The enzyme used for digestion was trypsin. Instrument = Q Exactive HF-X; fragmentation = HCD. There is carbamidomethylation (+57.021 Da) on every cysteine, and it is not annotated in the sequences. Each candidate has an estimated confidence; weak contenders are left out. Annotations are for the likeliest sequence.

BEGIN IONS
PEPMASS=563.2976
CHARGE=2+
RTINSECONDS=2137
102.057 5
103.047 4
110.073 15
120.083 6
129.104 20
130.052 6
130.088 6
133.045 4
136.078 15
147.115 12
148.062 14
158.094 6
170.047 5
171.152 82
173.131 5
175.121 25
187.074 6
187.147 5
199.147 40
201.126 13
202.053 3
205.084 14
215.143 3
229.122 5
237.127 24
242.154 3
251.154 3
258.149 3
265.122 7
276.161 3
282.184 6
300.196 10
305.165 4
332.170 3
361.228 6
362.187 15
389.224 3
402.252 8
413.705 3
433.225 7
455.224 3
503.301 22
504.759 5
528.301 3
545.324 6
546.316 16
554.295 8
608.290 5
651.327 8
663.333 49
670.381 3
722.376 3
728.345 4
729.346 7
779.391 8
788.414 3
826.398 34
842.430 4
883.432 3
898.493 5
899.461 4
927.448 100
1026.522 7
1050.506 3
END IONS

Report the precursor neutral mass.
Computed: 1124.581 Da. Method: (m/z − 1.00728) × 2.

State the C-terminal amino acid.
Arginine, symbol R.

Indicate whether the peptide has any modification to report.
No modification to report.

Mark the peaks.
y1 (175.121), y4 (402.252), y5 (503.301), y6 (663.333), y6++ (332.170), y7 (826.398), y7++ (413.705), y8 (927.448), y9 (1026.522), b2 (199.147), b3 (300.196), y1-NH3 (158.094), y8-H2O++ (455.224), y9-H2O++ (504.759), b3-H2O (282.184), a2 (171.152), p-H2O++ (554.295), int. VT-CO (173.131), int. VT (201.126), int. TY-CO (237.127), int. TY (265.122), immonium C(cam) (133.045), immonium Y (136.078)

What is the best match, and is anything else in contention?
VVTYCTGGIR (99%)